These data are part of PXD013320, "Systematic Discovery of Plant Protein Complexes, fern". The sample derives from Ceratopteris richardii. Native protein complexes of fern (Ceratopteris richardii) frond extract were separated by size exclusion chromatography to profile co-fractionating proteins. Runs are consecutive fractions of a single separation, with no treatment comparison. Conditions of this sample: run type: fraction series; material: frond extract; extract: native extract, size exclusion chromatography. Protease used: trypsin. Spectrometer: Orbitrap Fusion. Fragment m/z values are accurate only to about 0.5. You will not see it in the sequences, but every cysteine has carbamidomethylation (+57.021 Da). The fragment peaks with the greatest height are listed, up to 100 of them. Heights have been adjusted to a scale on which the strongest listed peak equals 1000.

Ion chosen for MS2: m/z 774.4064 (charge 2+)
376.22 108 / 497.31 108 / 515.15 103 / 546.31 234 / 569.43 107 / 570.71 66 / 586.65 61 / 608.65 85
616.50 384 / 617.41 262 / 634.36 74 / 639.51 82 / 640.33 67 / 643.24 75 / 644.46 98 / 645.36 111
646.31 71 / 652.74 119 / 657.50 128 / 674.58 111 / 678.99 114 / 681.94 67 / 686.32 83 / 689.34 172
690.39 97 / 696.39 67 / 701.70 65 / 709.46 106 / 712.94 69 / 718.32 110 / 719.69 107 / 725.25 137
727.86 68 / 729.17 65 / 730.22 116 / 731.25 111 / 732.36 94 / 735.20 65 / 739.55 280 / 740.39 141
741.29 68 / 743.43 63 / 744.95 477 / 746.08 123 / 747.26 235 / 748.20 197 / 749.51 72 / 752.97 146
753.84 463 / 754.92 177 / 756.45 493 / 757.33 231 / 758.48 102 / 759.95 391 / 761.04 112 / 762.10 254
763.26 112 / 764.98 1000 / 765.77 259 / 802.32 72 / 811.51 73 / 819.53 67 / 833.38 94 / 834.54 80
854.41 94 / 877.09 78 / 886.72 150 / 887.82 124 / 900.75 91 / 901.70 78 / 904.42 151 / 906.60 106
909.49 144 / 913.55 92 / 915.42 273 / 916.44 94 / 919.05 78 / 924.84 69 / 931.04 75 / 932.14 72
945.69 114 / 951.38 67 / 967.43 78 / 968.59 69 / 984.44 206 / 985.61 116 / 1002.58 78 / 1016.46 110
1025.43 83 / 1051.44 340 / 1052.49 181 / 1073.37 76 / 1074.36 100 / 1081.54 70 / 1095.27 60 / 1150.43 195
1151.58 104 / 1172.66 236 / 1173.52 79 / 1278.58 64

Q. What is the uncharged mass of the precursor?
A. From (m/z − 1.00728) × 2 we get 1546.798 Da.

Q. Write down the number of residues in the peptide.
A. 15 residues long.

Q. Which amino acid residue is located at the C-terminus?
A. Lysine (K)

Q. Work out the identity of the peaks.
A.
- 376.22: y3 +DNK
- 546.31: y5 +GI
- 718.32: y7 +TA
- 904.42: y9 +EG
- 1051.44: y10 +F
- 1150.43: y11 +V
- 1278.58: y12 +Q
- 689.34: y13^2 +V
- 497.31: b5
- 644.46: b6 +F
- 1002.58: b10
- 1172.66: b12 +GI
- 756.45: b7-NH3
- 913.55: b9-H2O
- 984.44: b10-H2O
- 616.50: a6
- 764.98: prec-H2O^2
- 757.33: b7-NH3 M+1
- 985.61: b10-H2O M+1
- 1052.49: y10 M+1
- 1151.58: y11 M+1
- 1173.52: b12 M+1

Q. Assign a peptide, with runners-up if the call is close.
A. AVVQVFEGTAGIDNK
How sure: 99%